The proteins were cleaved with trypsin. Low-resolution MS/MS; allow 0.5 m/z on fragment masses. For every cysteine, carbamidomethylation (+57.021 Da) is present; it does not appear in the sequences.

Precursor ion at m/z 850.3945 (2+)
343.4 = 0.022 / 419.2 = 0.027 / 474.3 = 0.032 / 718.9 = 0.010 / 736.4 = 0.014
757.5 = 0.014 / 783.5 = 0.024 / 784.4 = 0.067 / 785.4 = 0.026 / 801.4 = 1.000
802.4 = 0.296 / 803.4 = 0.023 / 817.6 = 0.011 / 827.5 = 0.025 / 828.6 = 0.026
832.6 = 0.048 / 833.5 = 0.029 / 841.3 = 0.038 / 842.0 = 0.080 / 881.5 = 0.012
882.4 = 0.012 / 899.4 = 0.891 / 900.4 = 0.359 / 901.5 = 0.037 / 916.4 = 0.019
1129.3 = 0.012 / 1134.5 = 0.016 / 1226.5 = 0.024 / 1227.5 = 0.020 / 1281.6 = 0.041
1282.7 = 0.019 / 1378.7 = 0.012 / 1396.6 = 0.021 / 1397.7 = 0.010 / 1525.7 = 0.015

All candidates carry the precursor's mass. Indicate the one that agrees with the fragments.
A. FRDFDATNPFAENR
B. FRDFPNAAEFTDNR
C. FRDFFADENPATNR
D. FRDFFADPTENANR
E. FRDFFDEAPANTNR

Pick D, FRDFFADPTENANR.

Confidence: secure
Peak labels:
m/z 801.4: y7
m/z 899.4: b7
m/z 900.4: b7+i
m/z 802.4: y7+i
m/z 1281.6: y11
m/z 841.3: parent-H2O(2+)
m/z 474.3: y4
m/z 419.2: b3
m/z 783.5: y7-H2O
m/z 1226.5: b10
m/z 1396.6: y12
m/z 1227.5: b10+i
m/z 1282.7: y11+i
m/z 1525.7: b13
m/z 881.5: b7-H2O
m/z 1397.7: y12+i